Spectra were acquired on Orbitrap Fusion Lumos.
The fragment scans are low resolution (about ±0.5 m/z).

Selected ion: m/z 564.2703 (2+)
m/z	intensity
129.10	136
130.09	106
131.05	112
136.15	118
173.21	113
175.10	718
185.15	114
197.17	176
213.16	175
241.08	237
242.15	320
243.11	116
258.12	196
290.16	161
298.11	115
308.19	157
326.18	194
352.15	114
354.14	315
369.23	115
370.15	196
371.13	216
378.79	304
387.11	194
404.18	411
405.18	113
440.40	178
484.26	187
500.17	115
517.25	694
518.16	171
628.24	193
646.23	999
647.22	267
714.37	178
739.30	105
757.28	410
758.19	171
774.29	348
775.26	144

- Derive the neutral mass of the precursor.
  The calculation (m/z − 1.00728) × 2 returns 1126.526 Da.

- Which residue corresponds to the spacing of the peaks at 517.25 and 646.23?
  The difference is 128.98, which corresponds to glutamate (E), residue mass 129.04.

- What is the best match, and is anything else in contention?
  (-nh3)-QELQELNDR
Conf.: almost certain

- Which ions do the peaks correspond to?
  y5 646.23
y1 175.10
y4 517.25
y3 404.18
y6-17 757.28
y6 774.29
b3 354.14
y5 isotope 647.22
b2 241.08
a3 326.18
y3-17 387.11
y5-18 628.24
a2 213.16
y6-17 isotope 758.19
y4 isotope 518.16
y2 290.16
y6 isotope 775.26
y3 isotope 405.18

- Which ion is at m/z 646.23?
  m/z 646.23 is y5: the last 5 residues (ELNDR), charge 1+.